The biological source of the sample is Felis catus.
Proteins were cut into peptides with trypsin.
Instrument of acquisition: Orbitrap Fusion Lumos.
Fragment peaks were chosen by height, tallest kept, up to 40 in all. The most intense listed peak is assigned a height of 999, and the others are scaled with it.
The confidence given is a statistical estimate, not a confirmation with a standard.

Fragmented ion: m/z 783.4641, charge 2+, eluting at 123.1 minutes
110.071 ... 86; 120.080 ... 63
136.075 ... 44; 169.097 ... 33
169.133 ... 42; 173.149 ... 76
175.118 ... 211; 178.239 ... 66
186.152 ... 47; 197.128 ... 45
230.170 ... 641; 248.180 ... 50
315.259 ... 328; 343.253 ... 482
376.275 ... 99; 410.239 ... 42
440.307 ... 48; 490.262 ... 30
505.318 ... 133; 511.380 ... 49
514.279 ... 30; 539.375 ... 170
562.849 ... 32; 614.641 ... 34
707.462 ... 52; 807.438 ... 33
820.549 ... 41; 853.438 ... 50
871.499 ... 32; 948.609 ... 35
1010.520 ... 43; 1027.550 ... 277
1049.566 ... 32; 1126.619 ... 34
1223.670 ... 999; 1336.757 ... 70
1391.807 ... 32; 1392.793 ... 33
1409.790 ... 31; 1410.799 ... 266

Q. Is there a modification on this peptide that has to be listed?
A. Yes, report a TMT 6/10/11-plex tag on the N-terminus.

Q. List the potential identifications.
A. (+229.16)-LPVPALQQSLDR
Certainty: firm
Alternative assignments: -

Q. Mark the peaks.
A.
169.10 int(PA)
169.13 int(PV-CO)
175.12 y1
197.13 int(PV)
230.17 intact tag
315.26 a1
343.25 b1
410.24 int(PALQ)
440.31 b2
490.26 y4
511.38 a3
514.28 y9++
539.38 b3
707.46 b5
820.55 b6
948.61 b7
1010.52 y9-NH3
1027.55 y9
1126.62 y10
1223.67 y11
1391.81 b11